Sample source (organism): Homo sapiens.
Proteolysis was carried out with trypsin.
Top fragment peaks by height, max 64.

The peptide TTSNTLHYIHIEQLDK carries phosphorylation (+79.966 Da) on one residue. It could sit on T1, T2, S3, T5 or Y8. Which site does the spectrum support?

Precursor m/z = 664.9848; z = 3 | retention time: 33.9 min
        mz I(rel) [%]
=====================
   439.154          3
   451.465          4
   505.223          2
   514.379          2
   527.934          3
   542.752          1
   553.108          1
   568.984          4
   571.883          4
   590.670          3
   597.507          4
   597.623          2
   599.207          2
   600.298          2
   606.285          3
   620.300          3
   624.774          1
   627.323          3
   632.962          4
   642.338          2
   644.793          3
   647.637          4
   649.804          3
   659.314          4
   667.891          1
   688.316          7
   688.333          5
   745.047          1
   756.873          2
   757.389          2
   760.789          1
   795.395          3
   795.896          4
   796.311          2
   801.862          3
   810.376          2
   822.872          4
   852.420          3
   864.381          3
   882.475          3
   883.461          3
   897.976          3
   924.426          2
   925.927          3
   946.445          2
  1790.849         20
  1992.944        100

The location is Y8: TTSNTLHY[Phospho]IHIEQLDK. The signal assigned to b5 at 505.223 and y10++ at 688.316 is compatible with Y8 and not with T5. Compatible with y10++ at 688.316, y12++ at 795.395 and y13++ at 852.420: Y8. Not compatible: S3. The assignment to Y8 agrees with y10++ at 688.316, y12++ at 795.395 and y14 at 1790.849, while the assignment to T2 does not.

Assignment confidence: 99%
Peak annotations: {"1992.944": "parent", "1790.849": "y14", "688.316": "y10++", "659.314": "parent-NH3+++", "795.896": "y12++ isotope", "795.395": "y12++", "852.420": "y13++", "882.475": "y7", "597.623": "y14+++", "600.298": "b6-H2O", "946.445": "y15++", "505.223": "b5", "624.774": "b10++"}